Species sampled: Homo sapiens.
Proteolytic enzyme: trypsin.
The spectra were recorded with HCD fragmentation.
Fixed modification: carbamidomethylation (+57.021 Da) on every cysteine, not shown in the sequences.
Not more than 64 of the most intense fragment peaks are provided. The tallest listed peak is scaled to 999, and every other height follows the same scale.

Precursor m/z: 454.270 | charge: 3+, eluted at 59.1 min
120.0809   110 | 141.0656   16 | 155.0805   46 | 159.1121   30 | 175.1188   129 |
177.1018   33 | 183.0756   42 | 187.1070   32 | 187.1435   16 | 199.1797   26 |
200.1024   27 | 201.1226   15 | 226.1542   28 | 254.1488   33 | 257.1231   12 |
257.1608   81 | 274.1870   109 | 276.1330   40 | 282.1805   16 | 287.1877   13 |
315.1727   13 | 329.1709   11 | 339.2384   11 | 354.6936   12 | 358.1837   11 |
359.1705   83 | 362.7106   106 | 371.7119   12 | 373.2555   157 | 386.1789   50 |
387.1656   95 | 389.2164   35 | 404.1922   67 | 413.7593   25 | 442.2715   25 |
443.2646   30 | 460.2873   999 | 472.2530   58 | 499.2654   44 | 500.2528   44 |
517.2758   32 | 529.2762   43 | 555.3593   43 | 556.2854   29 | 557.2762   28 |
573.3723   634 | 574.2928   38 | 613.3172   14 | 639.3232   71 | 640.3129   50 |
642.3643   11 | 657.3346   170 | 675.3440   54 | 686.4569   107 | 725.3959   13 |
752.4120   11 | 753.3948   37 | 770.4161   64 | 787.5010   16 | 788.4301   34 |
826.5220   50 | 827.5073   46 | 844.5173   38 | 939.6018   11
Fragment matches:
mz,ion
120.08,immonium F
159.11,internal SV-CO
175.12,y1
183.08,b2-NH3
187.11,internal SV
200.10,b2
201.12,internal LS
257.12,b3
257.16,y2-NH3
274.19,y2
276.13,internal AGF
287.19,y5++
373.26,y3
386.18,b4-H2O
387.17,b4-NH3
389.22,internal AGFI
404.19,b4
413.76,y8-H2O++
442.27,y4-H2O
443.26,y4-NH3
460.29,y4
499.27,b5-H2O
500.25,b5-NH3
517.28,b5
555.36,y5-H2O
556.29,b6-H2O
557.28,b6-NH3
573.37,y5
574.29,b6
657.33,b7-H2O
675.34,b7
686.46,y6
770.42,b8-H2O
787.50,y7
788.43,b8
844.52,y8
939.60,y9-H2O
Ranked matches:
- QAGFIGTLLSVVR | 99%
Modifications: none
Elemental formula: C62H105N17O17
Calculated monoisotopic mass: 1359.7874 Da
Protein: Mitochondrial ornithine transporter 2 (SLC25A2, Q9BXI2)
Species: Homo sapiens
Precursor neutral mass: 1359.788 Da